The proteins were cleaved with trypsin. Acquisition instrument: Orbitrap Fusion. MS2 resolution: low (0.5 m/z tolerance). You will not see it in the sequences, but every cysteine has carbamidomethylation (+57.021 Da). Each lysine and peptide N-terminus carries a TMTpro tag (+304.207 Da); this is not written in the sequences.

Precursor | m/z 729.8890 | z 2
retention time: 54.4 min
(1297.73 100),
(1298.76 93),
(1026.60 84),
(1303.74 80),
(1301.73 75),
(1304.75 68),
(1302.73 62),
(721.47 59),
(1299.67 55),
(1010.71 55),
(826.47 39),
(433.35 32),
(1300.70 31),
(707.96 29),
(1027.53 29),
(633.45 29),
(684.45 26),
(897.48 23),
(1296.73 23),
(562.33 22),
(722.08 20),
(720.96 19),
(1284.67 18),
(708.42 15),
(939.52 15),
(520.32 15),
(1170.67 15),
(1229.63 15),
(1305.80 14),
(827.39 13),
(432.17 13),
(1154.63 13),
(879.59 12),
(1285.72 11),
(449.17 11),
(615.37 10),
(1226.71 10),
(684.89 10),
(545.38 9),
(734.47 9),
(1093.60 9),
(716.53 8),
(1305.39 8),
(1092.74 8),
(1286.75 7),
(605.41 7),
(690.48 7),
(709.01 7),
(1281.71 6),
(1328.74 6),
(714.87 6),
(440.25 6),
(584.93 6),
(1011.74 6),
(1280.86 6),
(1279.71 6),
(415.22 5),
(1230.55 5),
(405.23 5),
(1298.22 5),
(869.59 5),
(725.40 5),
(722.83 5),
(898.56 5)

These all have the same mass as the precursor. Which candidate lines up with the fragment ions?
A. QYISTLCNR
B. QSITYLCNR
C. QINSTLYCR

Option: B; peptide: QSITYLCNR.

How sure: secure, 99%
Identified fragments:
- y3-NH3, 432.17
- b1, 433.35
- y3, 449.17
- b2, 520.32
- y4-NH3, 545.38
- y4, 562.33
- a3, 605.41
- b3-H2O, 615.37
- b3, 633.45
- y5-NH3, 708.42
- b4-H2O, 716.53
- parent-H2O^2, 720.96
- y5, 725.40
- b4, 734.47
- y6, 826.47
- y6 13C, 827.39
- a5, 869.59
- b5-H2O, 879.59
- b5, 897.48
- b5 13C, 898.56
- y7, 939.52
- b6, 1010.71
- b6 13C, 1011.74
- y8, 1026.60
- y8 13C, 1027.53
- b7, 1170.67
- b8, 1284.67
- b8 13C, 1285.72